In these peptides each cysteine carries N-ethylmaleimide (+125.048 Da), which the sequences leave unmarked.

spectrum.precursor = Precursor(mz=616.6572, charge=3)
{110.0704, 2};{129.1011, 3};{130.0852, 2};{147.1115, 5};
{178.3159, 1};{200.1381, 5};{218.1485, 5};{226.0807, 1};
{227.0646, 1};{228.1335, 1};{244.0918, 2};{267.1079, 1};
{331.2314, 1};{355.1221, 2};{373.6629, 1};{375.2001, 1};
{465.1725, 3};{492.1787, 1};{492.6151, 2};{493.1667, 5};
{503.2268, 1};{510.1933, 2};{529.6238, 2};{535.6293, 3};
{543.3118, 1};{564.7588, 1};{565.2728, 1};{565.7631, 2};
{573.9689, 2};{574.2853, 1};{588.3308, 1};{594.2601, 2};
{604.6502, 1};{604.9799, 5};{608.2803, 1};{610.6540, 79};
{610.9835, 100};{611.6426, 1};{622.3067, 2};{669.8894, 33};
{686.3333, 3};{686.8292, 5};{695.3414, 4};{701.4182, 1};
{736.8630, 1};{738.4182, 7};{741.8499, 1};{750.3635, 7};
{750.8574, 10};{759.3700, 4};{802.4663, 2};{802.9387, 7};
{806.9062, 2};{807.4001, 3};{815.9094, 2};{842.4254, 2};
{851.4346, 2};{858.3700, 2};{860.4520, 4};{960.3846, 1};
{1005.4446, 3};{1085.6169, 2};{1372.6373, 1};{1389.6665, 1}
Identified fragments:
147.11 → y1
218.15 → y2
331.23 → y3
588.33 → y5
701.42 → y6
802.47 → y7
1085.62 → y10
543.31 → y10^2
669.89 → y12^2
738.42 → y13^2
492.62 → y13^3
802.94 → y14^2
535.63 → y14^3
860.45 → y15^2
573.97 → y15^3
244.09 → b2
510.19 → b4
1389.67 → b12
695.34 → b12^2
759.37 → b13^2
815.91 → b14^2
851.43 → b15^2
129.10 → y1-H2O
130.09 → y1-NH3
200.14 → y2-H2O
226.08 → b2-H2O
227.06 → b2-NH3
355.12 → b3-H2O
492.18 → b4-H2O
493.17 → b4-NH3
373.66 → b6-NH3^2
565.27 → b10-H2O^2
565.76 → b10-NH3^2
622.31 → b11-NH3^2
1372.64 → b12-NH3
686.33 → b12-H2O^2
686.83 → b12-NH3^2
750.36 → b13-H2O^2
750.86 → b13-NH3^2
806.91 → b14-H2O^2
807.40 → b14-NH3^2
842.43 → b15-H2O^2
610.65 → p-H2O^3
610.98 → p-NH3^3
267.11 → int. EH
110.07 → imm(H)
Candidate sequences:
#1 QDEHPRPSVTLEQLAK (high, 99%)
Mods: none
Elemental formula: C79H130N24O27
Calculated monoisotopic mass: 1846.9537 Da
Error: -2.1 ppm
Bonds covered: 12 of 15
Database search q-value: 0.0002

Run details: Organisms in this study: Yarrowia lipolytica and Rhodotorula toruloides. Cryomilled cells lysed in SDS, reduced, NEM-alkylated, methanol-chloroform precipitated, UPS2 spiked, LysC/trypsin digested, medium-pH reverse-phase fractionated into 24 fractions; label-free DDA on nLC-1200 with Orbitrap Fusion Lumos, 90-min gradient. Experimental condition: strain: IFO0880; material: cells; method: label-free data-dependent acquisition, Orbitrap Fusion Lumos. Enzyme: trypsin. Frag. method: HCD.